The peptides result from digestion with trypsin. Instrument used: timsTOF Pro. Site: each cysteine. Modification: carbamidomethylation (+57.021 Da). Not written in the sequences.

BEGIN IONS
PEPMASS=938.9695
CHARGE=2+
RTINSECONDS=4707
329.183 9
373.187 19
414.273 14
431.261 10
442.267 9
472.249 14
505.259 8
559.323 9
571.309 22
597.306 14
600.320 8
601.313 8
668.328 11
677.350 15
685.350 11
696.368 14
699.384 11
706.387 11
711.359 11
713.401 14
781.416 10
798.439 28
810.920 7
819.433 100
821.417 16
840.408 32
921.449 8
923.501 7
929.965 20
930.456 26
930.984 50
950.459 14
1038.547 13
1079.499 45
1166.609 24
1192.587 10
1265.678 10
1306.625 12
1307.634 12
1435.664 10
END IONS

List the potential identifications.
VGTAIENIEEDFQNGLK
Chance of being right: 0.99

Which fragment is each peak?
m/z 329.183: b4
m/z 414.273: a5
m/z 431.261: y4
m/z 442.267: b5
m/z 559.323: y5
m/z 571.309: b6
m/z 668.328: b7-NH3
m/z 685.350: b7
m/z 706.387: y6
m/z 781.416: b8-NH3
m/z 798.439: b8
m/z 821.417: y7
m/z 929.965: prec-H2O^2
m/z 930.456: prec-NH3^2
m/z 950.459: y8
m/z 1079.499: y9
m/z 1192.587: y10
m/z 1306.625: y11
m/z 1307.634: y11 isotope
m/z 1435.664: y12

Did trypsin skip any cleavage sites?
None were missed.

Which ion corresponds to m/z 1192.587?
m/z 1192.587 is labelled y10, which refers to the last 10 residues (IEEDFQNGLK), charge 1+.

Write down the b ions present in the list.
b4, b5, b6, b7 and b8.